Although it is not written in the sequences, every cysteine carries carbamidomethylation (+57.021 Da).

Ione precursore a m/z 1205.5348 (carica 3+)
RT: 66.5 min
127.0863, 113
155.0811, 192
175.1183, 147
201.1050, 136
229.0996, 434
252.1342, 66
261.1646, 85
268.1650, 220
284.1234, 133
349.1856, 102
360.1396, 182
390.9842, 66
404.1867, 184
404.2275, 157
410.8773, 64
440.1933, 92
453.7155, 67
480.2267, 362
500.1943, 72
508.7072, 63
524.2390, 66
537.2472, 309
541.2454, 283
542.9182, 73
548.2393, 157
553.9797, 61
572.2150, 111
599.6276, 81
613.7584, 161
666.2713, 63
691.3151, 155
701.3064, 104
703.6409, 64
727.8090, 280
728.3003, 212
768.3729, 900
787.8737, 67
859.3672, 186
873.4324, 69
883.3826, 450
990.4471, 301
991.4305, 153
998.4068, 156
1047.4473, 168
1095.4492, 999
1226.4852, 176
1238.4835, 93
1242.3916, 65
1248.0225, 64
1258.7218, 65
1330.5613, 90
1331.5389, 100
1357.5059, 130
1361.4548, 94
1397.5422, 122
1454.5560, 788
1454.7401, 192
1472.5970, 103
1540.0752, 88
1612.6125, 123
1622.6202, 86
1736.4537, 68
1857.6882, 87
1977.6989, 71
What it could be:
1) ATIPGPPMGPGPAMGPEGAANMGTPMMPDN[+0.9840]GAVHNDR | 60%
Neutral mass: 3613.583 Da
Peaks accounted for: 175.12 [y1]; 404.19 [y3]; 541.25 [y4]; 768.37 [y7]; 548.24 [y10 2+]; 613.76 [y11 2+]; 727.81 [y13 2+]; 155.08 [b2-H2O]; 268.17 [b3-H2O]; 252.13 [internal PGP]; 284.12 [internal GPE]; 349.19 [internal PGPP]; 360.14 [internal PMM]; 440.19 [internal PMGPG]; 480.23 [internal PGPPM]; 537.25 [internal PGPPMG]; 572.22 [internal PMMPD]

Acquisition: Sampled organism(s): Homo sapiens. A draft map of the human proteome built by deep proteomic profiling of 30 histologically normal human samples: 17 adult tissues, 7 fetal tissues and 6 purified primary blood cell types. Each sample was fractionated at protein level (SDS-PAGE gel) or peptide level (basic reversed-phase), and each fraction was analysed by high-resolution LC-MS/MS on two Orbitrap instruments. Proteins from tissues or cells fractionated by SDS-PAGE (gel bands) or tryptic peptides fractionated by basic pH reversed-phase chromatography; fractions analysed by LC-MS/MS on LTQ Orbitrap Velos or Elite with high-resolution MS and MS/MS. The sample: clinical group: histologically normal; time: adult; material: CD8+ T cells; extract: basic reversed-phase peptide fractionation; method: basic reversed-phase fractionation, LTQ Orbitrap Elite; fraction: 13. The digesting enzyme was trypsin. The technique used to fragment the peptides was HCD.